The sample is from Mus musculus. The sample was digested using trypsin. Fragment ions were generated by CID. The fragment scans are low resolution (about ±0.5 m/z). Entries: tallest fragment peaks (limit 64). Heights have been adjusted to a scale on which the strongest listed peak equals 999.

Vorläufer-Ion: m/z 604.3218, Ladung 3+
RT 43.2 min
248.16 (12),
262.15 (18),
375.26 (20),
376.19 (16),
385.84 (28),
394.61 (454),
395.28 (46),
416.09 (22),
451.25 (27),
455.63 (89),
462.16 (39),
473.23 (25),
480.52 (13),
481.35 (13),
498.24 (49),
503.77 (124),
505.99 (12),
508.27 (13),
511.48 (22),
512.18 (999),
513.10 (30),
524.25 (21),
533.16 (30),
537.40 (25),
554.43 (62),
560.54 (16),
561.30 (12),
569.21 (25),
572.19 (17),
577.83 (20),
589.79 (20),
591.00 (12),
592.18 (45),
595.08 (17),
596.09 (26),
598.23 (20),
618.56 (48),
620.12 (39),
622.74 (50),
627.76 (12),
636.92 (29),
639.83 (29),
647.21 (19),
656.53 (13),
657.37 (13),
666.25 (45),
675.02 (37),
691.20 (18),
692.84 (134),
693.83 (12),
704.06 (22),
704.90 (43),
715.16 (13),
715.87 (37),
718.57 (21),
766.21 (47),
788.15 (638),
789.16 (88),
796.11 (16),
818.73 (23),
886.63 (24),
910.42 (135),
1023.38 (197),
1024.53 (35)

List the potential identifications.
(+229.16)-QTSSYNIPASASISR - confident, 99%

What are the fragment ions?
462.16: y4, 533.16: y5 +A, 620.12: y6 +S, 788.15: y8 +PA, 394.61: y8^2, 451.25: y9^2 +I, 589.79: y11^2 +YN, 910.42: b6, 455.63: b6^2, 1023.38: b7 +I, 512.18: b7^2, 639.83: b10^2 +PAS, 789.16: y8 isotope, 1024.53: b7 isotope